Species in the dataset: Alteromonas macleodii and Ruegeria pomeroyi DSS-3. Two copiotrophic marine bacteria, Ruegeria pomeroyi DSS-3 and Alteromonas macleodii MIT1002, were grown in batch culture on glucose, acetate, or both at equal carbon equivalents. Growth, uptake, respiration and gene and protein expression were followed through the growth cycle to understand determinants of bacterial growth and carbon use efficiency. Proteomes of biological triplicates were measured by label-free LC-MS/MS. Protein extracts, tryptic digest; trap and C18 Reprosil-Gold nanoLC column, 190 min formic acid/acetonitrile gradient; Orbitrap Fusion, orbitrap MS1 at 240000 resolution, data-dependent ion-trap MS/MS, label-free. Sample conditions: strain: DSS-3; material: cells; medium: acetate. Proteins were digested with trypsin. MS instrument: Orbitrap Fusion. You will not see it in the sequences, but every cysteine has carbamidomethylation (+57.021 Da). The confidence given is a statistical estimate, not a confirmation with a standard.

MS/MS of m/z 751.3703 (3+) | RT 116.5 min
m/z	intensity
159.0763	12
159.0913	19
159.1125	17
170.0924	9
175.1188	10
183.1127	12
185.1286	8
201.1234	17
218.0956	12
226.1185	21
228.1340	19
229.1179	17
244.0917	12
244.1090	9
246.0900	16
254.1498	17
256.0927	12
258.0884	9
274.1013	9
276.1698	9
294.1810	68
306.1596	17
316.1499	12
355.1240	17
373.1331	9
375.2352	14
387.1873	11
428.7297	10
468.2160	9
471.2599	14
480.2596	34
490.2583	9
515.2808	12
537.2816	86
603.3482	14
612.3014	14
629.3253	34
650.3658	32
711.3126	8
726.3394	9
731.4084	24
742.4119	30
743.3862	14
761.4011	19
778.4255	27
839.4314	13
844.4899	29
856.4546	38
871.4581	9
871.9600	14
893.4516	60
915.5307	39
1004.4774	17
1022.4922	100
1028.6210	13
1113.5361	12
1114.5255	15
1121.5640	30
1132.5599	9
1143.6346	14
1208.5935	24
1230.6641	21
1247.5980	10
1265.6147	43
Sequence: LNKDSALNMGSVEDQLGWFK (0.99)
Modifications: none
Formula: C99H154N26O32S
Precursor error: -2.3 ppm
Share of listed intensity explained: 73%
Bonds covered: 15 of 19
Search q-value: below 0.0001
Protein match: Sulfonate ABC transporter, periplasmic sulfonate-binding protein (SPO3620, Q5LME3)
Position in protein: 296-315
Order not fixed by the main ion series: L1-N2, K3-D4, S5-A6, F19-K20
Matched peaks: y2 at 294.1810, y3 at 480.2596, y4 at 537.2816, y5 at 650.3658, y6 at 778.4255, y7 at 893.4516, y8 at 1022.4922, y9 at 1121.5640, y10 at 1208.5935, y11 at 1265.6147, b2 at 228.1340, b4 at 471.2599, b6 at 629.3253, b7 at 742.4119, b8 at 856.4546, b8++ at 428.7297, y2-H2O at 276.1698, y6-NH3 at 761.4011, y8-H2O at 1004.4774, y11-H2O at 1247.5980, b6-NH3 at 612.3014, b6-H2O++ at 306.1596, b8-NH3 at 839.4314, b11-H2O at 1113.5361, b11-NH3 at 1114.5255, int. SA at 159.0763, int. AL at 185.1286, int. VE-CO at 201.1234, int. NM-CO at 218.0956, int. VE at 229.1179, int. DQ at 244.0917, int. GW at 244.1090, int. NM at 246.0900, int. DSA-H2O at 256.0927, int. DSA at 274.1013, int. SVE at 316.1499, int. EDQ-H2O at 355.1240, int. EDQ at 373.1331, int. DSAL at 387.1873, W immonium at 159.0913